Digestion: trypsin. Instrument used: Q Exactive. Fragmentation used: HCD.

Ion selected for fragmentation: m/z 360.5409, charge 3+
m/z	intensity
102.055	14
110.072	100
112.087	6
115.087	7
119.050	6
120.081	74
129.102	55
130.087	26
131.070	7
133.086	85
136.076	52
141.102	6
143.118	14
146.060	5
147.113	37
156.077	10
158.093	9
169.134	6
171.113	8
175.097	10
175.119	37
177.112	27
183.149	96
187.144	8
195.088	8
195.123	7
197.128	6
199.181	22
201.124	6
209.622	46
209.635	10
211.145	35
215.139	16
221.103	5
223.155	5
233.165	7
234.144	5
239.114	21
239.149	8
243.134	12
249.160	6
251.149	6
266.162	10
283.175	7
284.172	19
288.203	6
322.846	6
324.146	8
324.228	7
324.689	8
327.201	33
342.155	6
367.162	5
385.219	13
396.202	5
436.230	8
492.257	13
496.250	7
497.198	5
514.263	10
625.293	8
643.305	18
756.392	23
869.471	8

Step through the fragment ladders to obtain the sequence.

Neutral mass 1078.601 Da (precursor m/z 360.5409, 3+).

y series | from C-terminus | start H2O + H+ (19.018):
y1 147.113: +128.095 = K
y2 284.172: +137.059 = H
y3 385.219: +101.047 = T
y4 514.263: +129.044 = E
y5 643.305: +129.042 = E
y6 756.392: +113.087 = L/I
y7 869.471: +113.079 = L/I
From the last y ion up to MH+: 210.14 = possibly L/I + P (order not shown)

The b-ion series, read from the N-terminus, with a start of 1.007 (one proton):
b2 211.145: +210.138 = possibly L/I + P (order not shown)
b3 324.228: +113.083 = L/I

Putting the steps together: {210.138}LLEETHK. This is not a full sequence. Read L as L or I.

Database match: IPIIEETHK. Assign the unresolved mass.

Gap 210.138 -> IP (210.137)
The peptide's calculated mass is 1078.602 Da.

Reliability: 99%
Peak annotations:
102.06  imm. E
110.07  imm. H
129.10  y1-H2O
130.09  y1-NH3
147.11  y1
183.15  a2
211.15  b2
266.16  y2-H2O
284.17  y2
322.85  y8 3+
324.23  b3
385.22  y3
496.25  y4-H2O
497.20  internal EETH
514.26  y4
625.29  y5-H2O
643.31  y5
756.39  y6
869.47  y7